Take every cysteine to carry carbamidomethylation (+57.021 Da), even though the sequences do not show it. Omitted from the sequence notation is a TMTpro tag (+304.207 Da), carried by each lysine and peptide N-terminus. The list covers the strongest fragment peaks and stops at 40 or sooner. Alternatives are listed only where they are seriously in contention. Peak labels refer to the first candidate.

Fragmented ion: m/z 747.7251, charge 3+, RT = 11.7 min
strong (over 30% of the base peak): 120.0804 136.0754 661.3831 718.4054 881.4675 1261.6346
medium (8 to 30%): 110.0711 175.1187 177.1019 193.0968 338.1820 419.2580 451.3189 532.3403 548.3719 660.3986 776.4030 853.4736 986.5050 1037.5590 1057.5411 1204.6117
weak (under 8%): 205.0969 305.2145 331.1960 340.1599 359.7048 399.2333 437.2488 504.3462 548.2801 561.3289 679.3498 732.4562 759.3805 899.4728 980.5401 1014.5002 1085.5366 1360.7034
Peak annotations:
120.0804  imm. F
136.0754  imm. Y
175.1187  y1
177.1019  internal GF-CO
205.0969  internal GF
305.2145  intact tag
338.1820  y2
340.1599  internal PNQ
419.2580  b1
437.2488  y3
504.3462  a2
532.3403  b2
548.2801  y4-NH3
661.3831  b3
679.3498  y5
718.4054  b4
759.3805  y6-NH3
776.4030  y6
853.4736  a5
881.4675  b5
980.5401  b6
986.5050  y8
1037.5590  b7
1057.5411  y9
1204.6117  y10
1261.6346  y11
1360.7034  y12
Peptide call: NLEGYVGFAN[Ammonia-loss]LPNQVYR
ID confidence: 75%
Other candidates: anything else, probability 25%
Observed mass: 2240.153 Da

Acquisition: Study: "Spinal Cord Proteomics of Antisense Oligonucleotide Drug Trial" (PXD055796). The sample is from Homo sapiens. Sample details: run type: fraction series; material: spinal cord tissue; extract: high-pH reversed-phase peptide fraction; fraction: 05. The digesting enzyme was trypsin. Acquisition details: instrument Orbitrap Astral, fragmentation HCD.